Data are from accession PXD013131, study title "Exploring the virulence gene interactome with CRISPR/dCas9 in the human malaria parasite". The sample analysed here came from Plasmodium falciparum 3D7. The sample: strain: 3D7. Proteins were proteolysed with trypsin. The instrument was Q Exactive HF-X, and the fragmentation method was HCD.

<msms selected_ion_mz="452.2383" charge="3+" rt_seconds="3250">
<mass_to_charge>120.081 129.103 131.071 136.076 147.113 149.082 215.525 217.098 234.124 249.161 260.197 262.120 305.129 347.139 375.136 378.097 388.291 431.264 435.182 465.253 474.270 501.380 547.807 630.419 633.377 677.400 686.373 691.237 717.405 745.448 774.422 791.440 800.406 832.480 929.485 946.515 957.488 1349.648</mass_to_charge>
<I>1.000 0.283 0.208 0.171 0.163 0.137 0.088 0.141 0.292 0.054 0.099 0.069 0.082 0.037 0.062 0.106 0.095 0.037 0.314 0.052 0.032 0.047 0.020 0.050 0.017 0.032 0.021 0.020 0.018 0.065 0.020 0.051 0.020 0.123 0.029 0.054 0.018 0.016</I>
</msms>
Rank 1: NFFNSDEIKLK
Certainty: firm, 99%
Chemical formula: C62H95N15O19 | Monoisotopic mass: 1353.6929 Da | Mass error: +0.2 ppm | Explained intensity: 58% | Bonds covered: 9 of 10 | Species: Plasmodium falciparum | Neutral mass: 1353.693 Da
Annotated peaks: 147.113 -> y1; 260.197 -> y2; 388.291 -> y3; 501.380 -> y4; 630.419 -> y5; 745.448 -> y6; 832.480 -> y7; 946.515 -> y8; 262.120 -> b2; 129.103 -> y1-H2O; 465.253 -> y8-NH3++; 234.124 -> a2; 120.081 -> Imm-F